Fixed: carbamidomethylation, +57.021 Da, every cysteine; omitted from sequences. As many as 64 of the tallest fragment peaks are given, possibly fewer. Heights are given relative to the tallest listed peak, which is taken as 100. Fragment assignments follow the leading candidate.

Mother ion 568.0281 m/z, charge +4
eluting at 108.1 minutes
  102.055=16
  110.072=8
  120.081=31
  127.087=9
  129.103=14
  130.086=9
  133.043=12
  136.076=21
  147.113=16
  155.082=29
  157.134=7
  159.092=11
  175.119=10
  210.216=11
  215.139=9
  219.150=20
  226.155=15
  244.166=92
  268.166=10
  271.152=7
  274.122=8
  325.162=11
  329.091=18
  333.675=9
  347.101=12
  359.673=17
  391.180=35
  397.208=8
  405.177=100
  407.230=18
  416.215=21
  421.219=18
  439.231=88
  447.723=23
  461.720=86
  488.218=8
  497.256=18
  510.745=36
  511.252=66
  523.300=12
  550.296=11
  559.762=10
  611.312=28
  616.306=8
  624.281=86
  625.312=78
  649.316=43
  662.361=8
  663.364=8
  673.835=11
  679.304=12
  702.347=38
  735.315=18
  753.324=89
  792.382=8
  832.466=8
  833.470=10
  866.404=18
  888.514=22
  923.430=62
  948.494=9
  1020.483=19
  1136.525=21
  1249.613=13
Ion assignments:
- y1 +K, 147.113
- y2 +P, 244.166
- y3 +Y, 407.230
- y5 +GC, 624.281
- y6 +E, 753.324
- y7 +L, 866.404
- y8 +G, 923.430
- y9 +P, 1020.483
- y9++, 510.745
- b2 +RN, 271.152
- b6, 649.316
- b6++, 325.162
- b7++ +C, 405.177
- b8++ +L, 461.720
- b9++ +V, 511.252
- b10 +D, 1136.525
- b11 +L, 1249.613
- b11++, 625.312
- b12++ +P, 673.835
- b13++ +G, 702.347
- y1-H2O, 129.103
- y1-NH3, 130.086
- y2-H2O, 226.155
- y6-H2O, 735.315
- b10-H2O++, 559.762
- b11-H2O++, 616.306
- int PG-CO, 127.087
- int PG, 155.082
- int LPG, 268.166
- int CL, 274.122
- int EGC-H2O, 329.091
- int EGC, 347.101
- int PGLE, 397.208
- int CLVD, 488.218
- immonium E, 102.055
- immonium H, 110.072
- immonium C(cam), 133.043
- immonium Y, 136.076
Peptide: RNPSGHCLVDLPGLEGCYPK
Reliability: 99%
Explained intensity: 71% | Protein: Mucin-5B (MUC5B, Q9HC84) | Residues: 1180-1199 | Observed mass: 2268.083 Da | Residues the ladder does not order: R1-N2, P3-H6, G16-C17

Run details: The sample material stems from Homo sapiens. The fragments were produced by HCD.